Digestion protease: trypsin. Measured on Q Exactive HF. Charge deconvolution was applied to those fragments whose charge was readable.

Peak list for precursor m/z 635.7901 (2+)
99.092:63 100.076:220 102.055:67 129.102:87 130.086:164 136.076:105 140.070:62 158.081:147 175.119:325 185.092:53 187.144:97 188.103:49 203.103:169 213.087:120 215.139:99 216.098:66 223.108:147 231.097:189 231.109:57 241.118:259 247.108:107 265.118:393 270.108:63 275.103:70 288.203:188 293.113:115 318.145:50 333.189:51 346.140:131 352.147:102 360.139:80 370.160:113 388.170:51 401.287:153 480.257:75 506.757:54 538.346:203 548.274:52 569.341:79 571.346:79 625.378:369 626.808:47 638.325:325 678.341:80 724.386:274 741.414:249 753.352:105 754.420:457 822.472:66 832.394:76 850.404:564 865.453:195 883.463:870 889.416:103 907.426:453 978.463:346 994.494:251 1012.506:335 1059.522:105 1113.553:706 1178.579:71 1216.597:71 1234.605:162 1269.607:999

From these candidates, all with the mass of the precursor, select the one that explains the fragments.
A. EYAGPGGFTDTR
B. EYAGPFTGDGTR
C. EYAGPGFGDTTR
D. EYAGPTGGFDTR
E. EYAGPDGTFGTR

E, EYAGPDGTFGTR. Matched b and y fragment ions: 6 for A, 7 for B, 6 for C, 6 for D and 9 for E.

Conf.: almost certain, 99%
Annotation:
m/z 850.404: y8
m/z 907.426: y9
m/z 265.118: a2
m/z 978.463: y10
m/z 638.325: y6
m/z 175.119: y1
m/z 346.140: b3-H2O
m/z 293.113: b2
m/z 136.076: immonium Y
m/z 753.352: y7
m/z 889.416: y9-H2O
m/z 832.394: y8-H2O
m/z 480.257: y4
m/z 275.103: b2-H2O
m/z 102.055: a1
m/z 270.108: internal-GPD
m/z 333.189: y3